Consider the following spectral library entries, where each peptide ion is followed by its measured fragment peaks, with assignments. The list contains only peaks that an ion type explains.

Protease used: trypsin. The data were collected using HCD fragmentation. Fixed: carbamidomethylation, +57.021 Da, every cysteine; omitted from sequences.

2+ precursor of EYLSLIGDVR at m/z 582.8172
> [158.092,12] = y1-NH3
> [171.114,10] = int IG
> [173.129,88] = int LS-CO
> [175.119,129] = y1
> [183.113,76] = int LS-H2O
> [201.123,89] = int LS
> [257.161,16] = y2-NH3
> [265.118,669] = a2
> [274.187,999] = y2
> [275.103,99] = b2-H2O
> [286.139,12] = int IGD
> [293.113,289] = b2
> [296.197,46] = int LSL-H2O
> [314.206,11] = int LSL
> [388.187,67] = b3-H2O
> [389.217,19] = y3
> [406.197,18] = b3
> [429.211,24] = y4-NH3
> [446.235,311] = y4
> [475.217,105] = b4-H2O
> [493.231,13] = b4
> [542.296,57] = y5-NH3
> [559.319,461] = y5
> [672.404,272] = y6
> [741.431,22] = y7-H2O
> [759.434,756] = y7
> [854.511,35] = y8-H2O
> [872.518,370] = y8
Confidence: very strong

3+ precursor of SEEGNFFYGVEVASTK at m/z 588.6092
> [147.113,180] = y1
> [157.097,110] = int GV
> [189.087,310] = a2
> [201.122,94] = int VE-CO
> [217.082,330] = b2
> [229.118,144] = int VE
> [248.161,179] = y2
> [283.103,135] = int EGN-H2O
> [286.139,121] = int GVE
> [301.115,97] = int EGN
> [335.192,335] = y3
> [346.127,150] = b3
> [406.229,470] = y4
> [448.180,135] = int EGNF
> [499.178,54] = b5-H2O
> [500.167,101] = b5-NH3
> [505.297,342] = y5
> [517.190,99] = b5
> [616.330,128] = y6-H2O
> [634.341,711] = y6
> [646.250,155] = b6-H2O
> [647.235,190] = b6-NH3
> [664.258,306] = b6
> [733.417,349] = y7
> [790.428,999] = y8
> [794.310,108] = b7-NH3
> [811.335,124] = b7
> [953.491,668] = y9
> [1014.394,49] = b9-NH3
> [1100.578,57] = y10
Confidence: very strong

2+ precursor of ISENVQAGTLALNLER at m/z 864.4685
> [175.119,161] = y1
> [183.113,51] = b2-H2O
> [186.123,72] = int NV-CO
> [199.071,31] = int SE-H2O
> [201.123,74] = b2
> [214.118,55] = int NV
> [217.082,64] = int SE
> [228.135,34] = int VQ
> [244.092,92] = int EN
> [304.163,41] = y2
> [325.153,67] = int ENV-H2O
> [331.123,300] = int SEN
> [343.162,51] = int ENV
> [430.193,256] = int SENV
> [444.210,136] = b4
> [515.285,168] = a5
> [531.291,78] = y4
> [543.279,202] = b5
> [644.368,173] = y5
> [653.330,45] = b6-H2O
> [654.314,48] = b6-NH3
> [715.408,251] = y6
> [828.484,138] = y7
> [929.539,189] = y8
> [986.564,884] = y9
> [1057.600,881] = y10
> [1167.645,162] = y11-H2O
> [1168.636,257] = y11-NH3
> [1185.655,999] = y11
> [1284.732,73] = y12
Confidence: very strong